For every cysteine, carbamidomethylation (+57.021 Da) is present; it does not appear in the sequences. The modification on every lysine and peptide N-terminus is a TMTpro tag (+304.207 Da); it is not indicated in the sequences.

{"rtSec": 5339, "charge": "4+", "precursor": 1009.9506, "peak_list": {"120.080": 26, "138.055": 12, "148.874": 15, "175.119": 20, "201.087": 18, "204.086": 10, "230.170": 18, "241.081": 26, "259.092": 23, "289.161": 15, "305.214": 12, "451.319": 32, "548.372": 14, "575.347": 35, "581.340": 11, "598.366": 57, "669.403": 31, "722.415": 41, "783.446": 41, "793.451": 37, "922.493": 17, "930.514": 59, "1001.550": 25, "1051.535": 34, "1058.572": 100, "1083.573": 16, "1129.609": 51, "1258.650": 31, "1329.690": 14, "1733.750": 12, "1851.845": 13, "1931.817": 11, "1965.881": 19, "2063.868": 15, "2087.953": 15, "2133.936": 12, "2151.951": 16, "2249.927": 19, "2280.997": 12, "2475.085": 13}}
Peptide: GVNFAEEPM(ox)RS(ph)DSENGEEEEAAEAGAFNAPVINR, 80%; else GVNFAEEPM(ox)RSDS(ph)ENGEEEEAAEAGAFNAPVINR, 20%
The site of the modification is ambiguous.
Protein match: cAMP-dependent protein kinase type II-beta regulatory subunit (Prkar2b, P31324) | Position in protein: 73-106 | Taxon: Mus musculus | Precursor neutral mass: 4035.773 Da
Assigned peaks (first sequence): F immonium 120.080, y1 175.119, int. AE 201.087, int. EE-H2O 241.081, int. EE 259.092, y2 289.161, tag ion 305.214, b3 575.347, y5-NH3 581.340, y5 598.366, y6 669.403, b4 722.415, y7 783.446, b5 793.451, b6 922.493, y8 930.514, y9 1001.550, b7 1051.535, y10 1058.572, y11 1129.609, y12 1258.650, y13 1329.690, b12 1733.750, b14-H3PO4 1851.845, b15-H3PO4 1965.881, b15 2063.868, y20 2087.953, b17-H3PO4 2151.951, b17 2249.927, b18-H3PO4 2280.997

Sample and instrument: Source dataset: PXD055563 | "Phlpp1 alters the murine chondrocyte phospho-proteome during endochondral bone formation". The sample under study is from Mus musculus. Sample conditions: material: chondrocytes; extract: phosphopeptide enriched (Fe-NTA); fraction: 10. The sample was digested using trypsin. Instrument = Orbitrap Fusion Lumos.